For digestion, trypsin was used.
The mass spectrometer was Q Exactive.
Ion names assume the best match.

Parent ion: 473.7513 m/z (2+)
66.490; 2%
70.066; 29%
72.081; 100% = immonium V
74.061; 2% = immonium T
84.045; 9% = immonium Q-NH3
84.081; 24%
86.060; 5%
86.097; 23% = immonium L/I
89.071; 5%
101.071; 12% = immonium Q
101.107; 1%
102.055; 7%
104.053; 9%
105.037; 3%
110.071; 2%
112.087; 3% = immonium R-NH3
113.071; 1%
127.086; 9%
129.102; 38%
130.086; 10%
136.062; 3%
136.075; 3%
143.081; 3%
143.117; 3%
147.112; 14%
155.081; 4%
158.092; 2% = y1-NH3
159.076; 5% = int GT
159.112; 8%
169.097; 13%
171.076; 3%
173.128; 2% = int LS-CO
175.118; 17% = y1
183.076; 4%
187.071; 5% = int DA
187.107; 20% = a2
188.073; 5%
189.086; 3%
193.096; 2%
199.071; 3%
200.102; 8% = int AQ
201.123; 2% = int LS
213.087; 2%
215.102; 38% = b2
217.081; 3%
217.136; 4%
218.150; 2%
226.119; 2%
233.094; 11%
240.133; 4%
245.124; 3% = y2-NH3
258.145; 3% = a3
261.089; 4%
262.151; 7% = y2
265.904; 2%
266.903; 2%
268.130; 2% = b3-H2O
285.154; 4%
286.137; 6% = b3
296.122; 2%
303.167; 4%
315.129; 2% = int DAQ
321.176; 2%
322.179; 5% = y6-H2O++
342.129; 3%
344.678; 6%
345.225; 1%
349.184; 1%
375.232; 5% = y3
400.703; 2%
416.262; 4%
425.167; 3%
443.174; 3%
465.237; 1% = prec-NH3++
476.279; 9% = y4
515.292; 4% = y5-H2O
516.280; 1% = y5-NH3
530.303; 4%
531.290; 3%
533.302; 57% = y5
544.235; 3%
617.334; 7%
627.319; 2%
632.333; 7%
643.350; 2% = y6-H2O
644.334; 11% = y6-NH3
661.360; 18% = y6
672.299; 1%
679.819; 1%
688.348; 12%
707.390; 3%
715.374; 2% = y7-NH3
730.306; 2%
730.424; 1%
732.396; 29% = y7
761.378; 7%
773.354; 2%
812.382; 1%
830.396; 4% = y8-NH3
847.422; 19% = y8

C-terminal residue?
Arginine [R].

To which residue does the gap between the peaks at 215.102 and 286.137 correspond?
The difference is 71.035, which corresponds to alanine (A), residue mass 71.037.

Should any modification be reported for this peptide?
No reportable modification.

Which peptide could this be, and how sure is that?
1. VDAQGTLSR (near certain)

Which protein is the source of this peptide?
Myelin basic protein (EGK_09789, A0A8J8YSG1, Macaca mulatta), residues 278 to 286; the same sequence is also encoded elsewhere (other genes: 1).

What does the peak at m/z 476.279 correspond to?
The ion y4 accounts for m/z 476.279: the last 4 residues (TLSR), charge 1+.

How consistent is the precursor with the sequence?
Compared with the calculated m/z (473.7513), the error amounts to +0.1 ppm.